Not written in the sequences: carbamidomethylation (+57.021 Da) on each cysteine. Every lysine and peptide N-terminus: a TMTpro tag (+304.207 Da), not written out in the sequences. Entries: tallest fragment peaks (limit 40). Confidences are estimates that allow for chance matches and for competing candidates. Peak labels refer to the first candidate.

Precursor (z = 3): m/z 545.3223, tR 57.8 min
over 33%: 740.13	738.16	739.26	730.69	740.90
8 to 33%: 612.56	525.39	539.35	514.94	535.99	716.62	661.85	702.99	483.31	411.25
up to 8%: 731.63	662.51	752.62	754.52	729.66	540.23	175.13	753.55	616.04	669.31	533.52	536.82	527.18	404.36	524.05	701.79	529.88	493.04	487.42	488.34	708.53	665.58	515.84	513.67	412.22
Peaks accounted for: 175.13 -> y1 | 404.36 -> b1 | 411.25 -> y3 | 412.22 -> y3 M+1 | 483.31 -> b3^2+ | 612.56 -> b5^2+ | 616.04 -> y7^2+ | 661.85 -> b6^2+ | 669.31 -> y5 | 730.69 -> b7^2+
Candidates: {"VKEEEVHR": "99%"}
Modified residues: only the fixed ones
Precursor error: +0.4 ppm
Share of listed intensity explained: 20%
Bonds covered: 5 of 7
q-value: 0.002
From protein: Golgin subfamily B member 1 (GOLGB1, Q14789)
Position in protein: 2636-2643
Taxon: Homo sapiens
Observed mass: 1632.945 Da

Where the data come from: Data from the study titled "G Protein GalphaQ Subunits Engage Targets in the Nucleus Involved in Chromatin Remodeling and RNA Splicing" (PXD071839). Sample from Homo sapiens. Experimental condition: strain: HEK293A; material: cells; extract: streptavidin pulldown of biotinylated proteins; multiplexed conditions: Galphaq(Q209L)-TurboID, Galphaq(wild type)-TurboID, TurboID-CaaX control. The peptides come from proteins digested with trypsin. The peptide ions were fragmented by CID; the mass spectrometer was Orbitrap Fusion. The fragment scans are low resolution (about ±0.5 m/z).